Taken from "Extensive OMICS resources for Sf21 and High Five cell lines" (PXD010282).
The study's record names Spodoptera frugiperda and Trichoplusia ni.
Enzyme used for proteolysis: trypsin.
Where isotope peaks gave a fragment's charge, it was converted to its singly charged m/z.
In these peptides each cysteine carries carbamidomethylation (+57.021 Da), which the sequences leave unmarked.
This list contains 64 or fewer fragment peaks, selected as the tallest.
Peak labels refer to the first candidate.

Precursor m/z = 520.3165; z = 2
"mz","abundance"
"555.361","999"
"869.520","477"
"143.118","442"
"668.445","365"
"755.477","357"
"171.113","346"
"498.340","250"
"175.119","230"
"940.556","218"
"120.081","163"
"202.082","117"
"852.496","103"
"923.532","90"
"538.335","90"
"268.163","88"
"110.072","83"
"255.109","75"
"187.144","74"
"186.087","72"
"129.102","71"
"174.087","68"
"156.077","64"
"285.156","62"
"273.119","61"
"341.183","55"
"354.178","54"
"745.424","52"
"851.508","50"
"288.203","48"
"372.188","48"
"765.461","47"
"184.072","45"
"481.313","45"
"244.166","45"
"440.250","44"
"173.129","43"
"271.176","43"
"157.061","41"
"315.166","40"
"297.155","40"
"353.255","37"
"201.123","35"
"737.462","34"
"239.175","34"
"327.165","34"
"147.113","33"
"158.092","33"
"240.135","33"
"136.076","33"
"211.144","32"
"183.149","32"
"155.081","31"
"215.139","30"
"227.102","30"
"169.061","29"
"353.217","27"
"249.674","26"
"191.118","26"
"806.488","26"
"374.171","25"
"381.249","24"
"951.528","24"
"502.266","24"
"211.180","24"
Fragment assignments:
a2: 143.118
internal-GP: 155.081
y1-NH3: 158.092
b2: 171.113
internal-SL-CO: 173.129
internal-NS-CO: 174.087
y1: 175.119
internal-PL-CO: 183.149
internal-NS-H2O: 184.072
internal-AN: 186.087
internal-SL: 201.123
internal-NS: 202.082
internal-PL: 211.144
internal-ANS-H2O: 255.109
internal-LGP: 268.163
y2-NH3: 271.176
internal-ANS: 273.119
b3: 285.156
y2: 288.203
internal-NSL-H2O: 297.155
internal-NSL: 315.166
b4-H2O: 354.178
b4: 372.188
internal-LGPL: 381.249
y4-NH3: 481.313
y4: 498.340
y5-NH3: 538.335
y5: 555.361
y6: 668.445
y7-H2O: 737.462
y7: 755.477
y8-H2O: 851.508
y8-NH3: 852.496
y8: 869.520
y9-NH3: 923.532
y9: 940.556
Call: VANSLGPLLR
Reliability: 99%
Monoisotopic mass: 1038.6186 Da | Precursor error: -0.1 ppm | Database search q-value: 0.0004 | Stretches of unproven order: P7-L8